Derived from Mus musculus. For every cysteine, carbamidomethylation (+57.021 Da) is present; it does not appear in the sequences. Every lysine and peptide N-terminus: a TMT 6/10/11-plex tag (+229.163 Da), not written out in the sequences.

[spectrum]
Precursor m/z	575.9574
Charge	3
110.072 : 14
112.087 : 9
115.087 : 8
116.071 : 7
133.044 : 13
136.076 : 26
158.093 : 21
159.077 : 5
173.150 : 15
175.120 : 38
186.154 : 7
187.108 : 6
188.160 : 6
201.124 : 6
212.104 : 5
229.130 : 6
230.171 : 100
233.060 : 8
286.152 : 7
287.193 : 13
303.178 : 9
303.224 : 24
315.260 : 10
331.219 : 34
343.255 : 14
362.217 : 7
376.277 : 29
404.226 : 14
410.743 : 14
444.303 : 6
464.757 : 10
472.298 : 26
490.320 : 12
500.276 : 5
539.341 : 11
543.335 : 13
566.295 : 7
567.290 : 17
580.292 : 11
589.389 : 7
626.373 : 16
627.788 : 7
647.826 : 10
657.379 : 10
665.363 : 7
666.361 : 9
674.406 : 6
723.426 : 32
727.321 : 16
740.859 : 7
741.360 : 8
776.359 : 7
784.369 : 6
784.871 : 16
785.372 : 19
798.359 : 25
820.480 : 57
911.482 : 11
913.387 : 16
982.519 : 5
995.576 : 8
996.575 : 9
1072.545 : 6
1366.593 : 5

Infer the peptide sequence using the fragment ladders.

Precursor neutral mass is 1724.850 Da (m/z 575.9574, charge state 3+).

y ions: C-terminus first, starting mass water plus a proton (19.018):
y1 175.120: +156.102 = R
y? 303.178: +128.058 = possibly Q, or A + G (order not shown)
y? 404.226: +101.048 = T
y? 567.290: +163.064 = Y
y? 727.321: +160.031 = C(+57.02)
y? 798.359: +71.038 = A
y? 913.387: +115.028 = a mass that would fit D
Delta (MH+ - last y): 812.47 = a gap of unknown composition

For the b series, read from the N-terminus and start from a proton (1.007):
b1 343.255: +342.248 = L/I with the terminal +229.16
b2 472.298: +129.043 = E
b3 543.335: +71.037 = A
b4 657.379: +114.044 = N

Between the cleavages of b 657.379 and y 913.387, by the precursor mass: 156.10 = R

From these steps alone: LEANR(115.028 Da)ACYT(128.058 Da)R. Each L may be isoleucine.

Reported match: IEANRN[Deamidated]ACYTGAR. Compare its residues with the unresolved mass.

Gap 115.028 -> N[Deamidated] (115.027)
Gap 128.058 -> GA (128.059)
The peptide's calculated mass is 1724.847 Da.

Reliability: 99%
Assignments:
112.087 → immonium R-NH3
133.044 → immonium C(cam)
136.076 → immonium Y
158.093 → y1-NH3
175.120 → y1
229.130 → y2-NH3
230.171 → cleaved tag
286.152 → y3-NH3
303.178 → y3
315.260 → a1
343.255 → b1
404.226 → y4
444.303 → a2
464.757 → b6^2
472.298 → b2
500.276 → b7^2
543.335 → b3
567.290 → y5
580.292 → b8^2
627.788 → y11^2
657.379 → b4
727.321 → y6
740.859 → b11^2
741.360 → b11^2+i
798.359 → y7
911.482 → b6-NH3
913.387 → y8
982.519 → b7-NH3
1366.593 → y12-NH3